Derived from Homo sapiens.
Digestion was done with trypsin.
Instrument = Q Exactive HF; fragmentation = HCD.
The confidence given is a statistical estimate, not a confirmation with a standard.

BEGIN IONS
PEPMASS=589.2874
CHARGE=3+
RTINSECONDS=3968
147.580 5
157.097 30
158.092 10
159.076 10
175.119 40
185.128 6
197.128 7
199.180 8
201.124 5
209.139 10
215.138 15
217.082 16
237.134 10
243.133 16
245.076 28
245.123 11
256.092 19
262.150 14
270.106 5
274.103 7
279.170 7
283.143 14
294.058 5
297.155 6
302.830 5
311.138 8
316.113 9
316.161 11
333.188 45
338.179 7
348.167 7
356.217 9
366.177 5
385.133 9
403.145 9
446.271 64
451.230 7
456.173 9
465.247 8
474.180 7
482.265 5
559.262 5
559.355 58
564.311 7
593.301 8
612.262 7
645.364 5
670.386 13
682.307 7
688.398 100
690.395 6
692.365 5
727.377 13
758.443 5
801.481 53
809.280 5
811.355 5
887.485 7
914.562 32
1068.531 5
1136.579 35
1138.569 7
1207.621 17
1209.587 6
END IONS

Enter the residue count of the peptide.
16 amino acid residues.

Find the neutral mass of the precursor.
Taking the proton mass 1.00728 off the m/z and then multiplying by 3 gives 1764.840 Da.

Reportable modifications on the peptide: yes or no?
Reportable modification: yes; cysteinylation on C8.

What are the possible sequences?
GVGTDEAC[Cysteinyl]LIEILASR
Conf.: 0.90

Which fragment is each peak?
  175.119 y1
  262.150 y2
  333.188 y3
  446.271 y4
  559.355 y5
  688.398 y6
  801.481 y7
  914.562 y8
  1136.579 y9
  1207.621 y10
  157.097 b2
  158.092 y1-NH3
  245.123 y2-NH3
  316.161 y3-NH3
  670.386 y6-H2O
  297.155 b4-H2O
  612.262 b7-H2O
  159.076 GT internal
  185.128 LA internal
  215.138 IE-CO internal
  217.082 TD internal
  243.133 IE internal
  245.076 DE internal
  256.092 GTD-H2O internal
  274.103 GTD internal
  294.058 AC[Cysteinyl] internal
  316.113 DEA internal
  356.217 LIE internal
  403.145 GTDE internal

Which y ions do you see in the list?
y1, y2, y3, y4, y5, y6, y7, y8, y9 and y10.

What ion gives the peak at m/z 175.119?
What appears at m/z 175.119 is y1, namely the last residue (R), charge 1+.

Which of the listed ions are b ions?
b2.

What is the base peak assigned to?
At m/z 688.398: y6, corresponding to the last 6 residues (EILASR), charge 1+.